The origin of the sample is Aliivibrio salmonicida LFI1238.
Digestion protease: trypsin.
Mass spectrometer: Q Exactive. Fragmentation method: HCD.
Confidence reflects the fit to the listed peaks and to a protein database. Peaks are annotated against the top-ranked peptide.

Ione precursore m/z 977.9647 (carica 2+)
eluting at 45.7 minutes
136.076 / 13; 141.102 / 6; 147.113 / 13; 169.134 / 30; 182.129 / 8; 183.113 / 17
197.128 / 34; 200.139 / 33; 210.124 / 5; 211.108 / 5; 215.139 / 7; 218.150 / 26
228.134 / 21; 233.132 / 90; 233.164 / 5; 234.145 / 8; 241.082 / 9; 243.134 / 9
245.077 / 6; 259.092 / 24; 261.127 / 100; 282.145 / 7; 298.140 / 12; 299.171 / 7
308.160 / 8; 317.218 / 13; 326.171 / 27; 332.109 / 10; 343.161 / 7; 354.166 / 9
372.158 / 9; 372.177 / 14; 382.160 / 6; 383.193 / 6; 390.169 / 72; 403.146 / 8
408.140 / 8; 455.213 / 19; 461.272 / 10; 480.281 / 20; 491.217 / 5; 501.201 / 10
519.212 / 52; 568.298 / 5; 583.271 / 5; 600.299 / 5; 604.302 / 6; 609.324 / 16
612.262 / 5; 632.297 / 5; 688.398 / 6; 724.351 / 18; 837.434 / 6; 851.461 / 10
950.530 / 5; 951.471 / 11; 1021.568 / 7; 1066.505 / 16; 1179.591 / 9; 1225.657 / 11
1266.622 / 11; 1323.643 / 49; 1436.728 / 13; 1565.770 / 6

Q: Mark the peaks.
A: 147.113 y1 +K, 218.150 y2 +A, 317.218 y3 +V, 480.281 y4 +Y, 609.324 y5 +E, 724.351 y6 +D, 837.434 y7 +I, 951.471 y8 +N, 1066.505 y9 +D, 1179.591 y10 +L, 1266.622 y11 +S, 1323.643 y12 +G, 1436.728 y13 +I, 1565.770 y14 +E, 261.127 b2 +M(+15.99)L, 390.169 b3 +E, 519.212 b4 +E, 632.297 b5 +I, 200.139 y2-H2O, 197.128 b2-CH4SO, 326.171 b3-CH4SO, 372.158 b3-H2O, 455.213 b4-CH4SO, 501.201 b4-H2O, 568.298 b5-CH4SO, 233.132 a2, 491.217 a4, 604.302 a5, 215.139 internal LE-CO, 228.134 internal NI, 241.082 internal EE-H2O, 243.134 internal LE, 245.077 internal DE, 259.092 internal EE, 343.161 internal LDN, 354.166 internal LEE-H2O, 372.177 internal LEE, 408.140 internal DEY, 136.076 imm. Y

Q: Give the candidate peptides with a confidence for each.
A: M(+15.99)LEEIGSLDNIDEYVAK (highly likely, 90%)

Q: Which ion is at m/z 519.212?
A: m/z 519.212, ion b4, the first 4 residues (MLEE), charge 1+.

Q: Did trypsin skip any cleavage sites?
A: The peptide contains none.